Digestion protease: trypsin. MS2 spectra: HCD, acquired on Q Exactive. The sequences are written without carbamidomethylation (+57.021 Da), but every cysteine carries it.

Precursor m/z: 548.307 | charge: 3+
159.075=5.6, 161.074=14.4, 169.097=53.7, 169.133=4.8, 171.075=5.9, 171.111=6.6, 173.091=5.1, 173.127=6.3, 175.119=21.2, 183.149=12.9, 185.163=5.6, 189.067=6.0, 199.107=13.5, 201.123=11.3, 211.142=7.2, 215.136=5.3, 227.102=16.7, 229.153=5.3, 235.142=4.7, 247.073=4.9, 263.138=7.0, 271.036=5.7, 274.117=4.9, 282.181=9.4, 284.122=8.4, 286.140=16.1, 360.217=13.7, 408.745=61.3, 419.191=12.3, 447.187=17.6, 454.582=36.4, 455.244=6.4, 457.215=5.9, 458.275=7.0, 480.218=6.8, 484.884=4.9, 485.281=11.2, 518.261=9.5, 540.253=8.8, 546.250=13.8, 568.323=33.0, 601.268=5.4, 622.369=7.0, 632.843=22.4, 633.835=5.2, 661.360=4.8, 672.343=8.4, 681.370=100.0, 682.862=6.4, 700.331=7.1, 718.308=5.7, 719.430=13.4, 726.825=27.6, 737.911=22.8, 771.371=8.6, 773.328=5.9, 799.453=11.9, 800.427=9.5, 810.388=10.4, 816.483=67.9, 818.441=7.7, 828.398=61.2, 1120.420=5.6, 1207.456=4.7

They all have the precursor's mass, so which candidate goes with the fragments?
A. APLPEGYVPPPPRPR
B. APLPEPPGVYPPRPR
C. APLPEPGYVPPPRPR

APLPEGYVPPPPRPR (A). Count of matched b and y ions: 12 for A, 8 for B and 10 for C.

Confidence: secure, 99%
Peaks accounted for: 169.097 -> b2+, 175.119 -> y1+, 183.149 -> internal-PL-CO, 199.107 -> internal-PE-CO, 211.142 -> internal-PL, 227.102 -> internal-PE, 235.142 -> internal-YV-CO, 263.138 -> internal-YV, 282.181 -> b3+, 284.122 -> internal-PEG, 360.217 -> y6++, 408.745 -> y7++, 447.187 -> internal-PEGY, 454.582 -> y12+++, 458.275 -> y8++, 568.323 -> y10++, 632.843 -> y11++, 681.370 -> y12++, 719.430 -> y6+, 737.911 -> y13++, 799.453 -> y7-NH3+, 816.483 -> y7+